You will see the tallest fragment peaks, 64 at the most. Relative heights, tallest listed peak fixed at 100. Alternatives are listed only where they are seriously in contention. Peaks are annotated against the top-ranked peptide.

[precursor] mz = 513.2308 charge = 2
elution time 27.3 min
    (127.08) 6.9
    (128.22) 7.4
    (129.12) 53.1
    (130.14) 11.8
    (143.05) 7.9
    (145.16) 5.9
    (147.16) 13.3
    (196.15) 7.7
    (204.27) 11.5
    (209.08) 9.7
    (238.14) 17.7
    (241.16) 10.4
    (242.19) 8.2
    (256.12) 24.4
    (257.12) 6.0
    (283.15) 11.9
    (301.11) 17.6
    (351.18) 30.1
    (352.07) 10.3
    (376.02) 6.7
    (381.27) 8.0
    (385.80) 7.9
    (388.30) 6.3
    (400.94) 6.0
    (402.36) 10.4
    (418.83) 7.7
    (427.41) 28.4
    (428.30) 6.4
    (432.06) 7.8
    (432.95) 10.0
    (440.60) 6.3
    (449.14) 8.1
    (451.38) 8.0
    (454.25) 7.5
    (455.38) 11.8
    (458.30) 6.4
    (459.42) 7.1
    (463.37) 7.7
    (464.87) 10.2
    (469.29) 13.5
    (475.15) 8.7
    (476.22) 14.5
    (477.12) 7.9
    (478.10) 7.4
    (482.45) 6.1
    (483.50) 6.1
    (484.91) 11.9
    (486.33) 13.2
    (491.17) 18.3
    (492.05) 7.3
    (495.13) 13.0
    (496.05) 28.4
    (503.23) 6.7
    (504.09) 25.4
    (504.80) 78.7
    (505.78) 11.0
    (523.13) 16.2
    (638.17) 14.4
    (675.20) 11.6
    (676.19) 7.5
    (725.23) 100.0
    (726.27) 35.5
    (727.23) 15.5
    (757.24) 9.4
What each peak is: y1 (147.16), y3 (351.18), y5 (523.13), y6 (638.17), y7 (725.23), b2 (301.11), b4 (503.23), b6 (675.20), y1-H2O (129.12), y4-NH3 (449.14), b2-H2O (283.15), a4 (475.15), p-H2O^2 (504.09), y3+i (352.07), y7+i (726.27)
Likeliest peptide: DK[Carbamidomethyl]SDGDFGK
Reliability: tentative
Competing matches: [Carbamidomethyl]-DKSDGDFGK [speculative]; D[Carbamidomethyl]KSDGDFGK [speculative]
These differ only in where the modification sits.
Neutral mass: 1024.447 Da

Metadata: Protease used: trypsin. How were the ions fragmented? By HCD. The fragment scans are low resolution (about ±0.5 m/z).